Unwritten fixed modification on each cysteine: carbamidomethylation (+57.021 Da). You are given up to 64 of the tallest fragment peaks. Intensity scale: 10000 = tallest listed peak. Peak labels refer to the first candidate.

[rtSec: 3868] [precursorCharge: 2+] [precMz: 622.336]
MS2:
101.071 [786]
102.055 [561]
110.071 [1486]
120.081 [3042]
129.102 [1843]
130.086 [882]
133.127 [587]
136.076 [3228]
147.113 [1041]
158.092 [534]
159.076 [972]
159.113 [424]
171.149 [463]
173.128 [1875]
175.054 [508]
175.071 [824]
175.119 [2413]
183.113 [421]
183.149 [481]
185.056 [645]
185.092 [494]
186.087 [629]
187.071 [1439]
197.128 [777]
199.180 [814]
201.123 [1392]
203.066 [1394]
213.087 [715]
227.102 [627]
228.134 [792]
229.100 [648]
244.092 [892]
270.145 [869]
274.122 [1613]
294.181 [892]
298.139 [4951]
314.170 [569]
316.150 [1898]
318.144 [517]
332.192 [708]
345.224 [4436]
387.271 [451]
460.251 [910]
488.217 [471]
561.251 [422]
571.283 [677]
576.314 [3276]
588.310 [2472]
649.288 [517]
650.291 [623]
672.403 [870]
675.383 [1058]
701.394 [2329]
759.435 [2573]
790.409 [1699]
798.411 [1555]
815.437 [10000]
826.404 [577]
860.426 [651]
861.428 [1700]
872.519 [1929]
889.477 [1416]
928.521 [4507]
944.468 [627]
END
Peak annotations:
* 101.071 = Imm-Q
* 158.092 = y(1)-NH3
* 173.128 = int. SL-CO
* 175.071 = a(2)
* 175.119 = y(1)
* 183.113 = int. SL-H2O
* 185.056 = b(2)-H2O
* 201.123 = int. SL
* 203.066 = b(2)
* 228.134 = int. IN
* 244.092 = int. QN[+0.9840]
* 298.139 = b(3)-H2O
* 316.150 = b(3)
* 345.224 = y(3)
* 460.251 = y(4)
* 571.283 = y(5)-NH3
* 588.310 = y(5)
* 701.394 = y(6)
* 798.411 = y(7)-NH3
* 815.437 = y(7)
* 928.521 = y(8)
Putative IDs:
1. DSLINLQN[+0.9840]GIR (almost certain, 99%)
Mods: deamidation on N8; Calculated mass: 1242.6568 Da; Source protein: Protein Aster-B (GRAMD1B, Q3KR37); Position in protein: 712-722; Species: Homo sapiens; Measured neutral mass: 1242.657 Da

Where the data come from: Source organism: Homo sapiens. Sample details: material: T lymphocyte nuclei; silac mix: resting vs IL-2 stimulated 5 min. Proteolysis was carried out with trypsin. The spectra were recorded with HCD fragmentation.